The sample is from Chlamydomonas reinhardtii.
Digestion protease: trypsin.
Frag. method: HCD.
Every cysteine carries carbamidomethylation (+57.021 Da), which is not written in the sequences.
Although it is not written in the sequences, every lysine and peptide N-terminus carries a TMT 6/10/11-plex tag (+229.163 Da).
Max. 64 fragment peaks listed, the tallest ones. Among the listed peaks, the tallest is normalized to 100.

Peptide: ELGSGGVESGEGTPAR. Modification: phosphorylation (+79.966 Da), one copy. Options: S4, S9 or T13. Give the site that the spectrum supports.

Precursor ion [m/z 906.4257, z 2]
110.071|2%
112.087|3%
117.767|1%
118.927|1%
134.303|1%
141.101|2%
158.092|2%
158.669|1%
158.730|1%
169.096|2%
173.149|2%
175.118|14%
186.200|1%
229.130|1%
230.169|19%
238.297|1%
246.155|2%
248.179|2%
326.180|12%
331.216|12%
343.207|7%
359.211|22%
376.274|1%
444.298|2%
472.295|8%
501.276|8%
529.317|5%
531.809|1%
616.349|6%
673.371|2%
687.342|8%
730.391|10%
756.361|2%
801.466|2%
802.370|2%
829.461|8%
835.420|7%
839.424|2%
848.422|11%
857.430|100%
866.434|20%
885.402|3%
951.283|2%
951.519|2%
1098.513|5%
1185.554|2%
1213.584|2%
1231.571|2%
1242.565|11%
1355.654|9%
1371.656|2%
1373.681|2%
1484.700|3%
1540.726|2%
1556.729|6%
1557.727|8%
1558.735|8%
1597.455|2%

The modification must be on S9, not on T13, to fit y(5) at 501.276 and y(7) at 687.342. When tested against b(4) at 616.349, b(6) at 730.391 and b(7) at 829.461, the placement at S9 holds and the placement at S4 does not. The modification lies on S9, hence ELGSGGVES[Phospho]GEGTPAR.

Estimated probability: 99%
Marked peaks:
112.087  imm R-NH3
141.101  int. PA-CO
158.092  y(1)-NH3
169.096  int. PA
175.118  y(1)
229.130  y(2)-NH3
230.169  tag ion
246.155  y(2)
326.180  y(3)-NH3
331.216  a(1)
343.207  y(3)
359.211  b(1)
444.298  a(2)
472.295  b(2)
501.276  y(5)
529.317  b(3)
616.349  b(4)
673.371  b(5)
687.342  y(7)
730.391  b(6)
756.361  y(8)-H3PO4
801.466  a(7)
829.461  b(7)
857.430  precursor-H3PO4^2
885.402  y(9)-H3PO4
1098.513  y(12)-H3PO4
1185.554  y(13)-H3PO4
1213.584  b(11)-H3PO4
1242.565  y(14)-H3PO4
1355.654  y(15)-H3PO4
1371.656  b(13)-H3PO4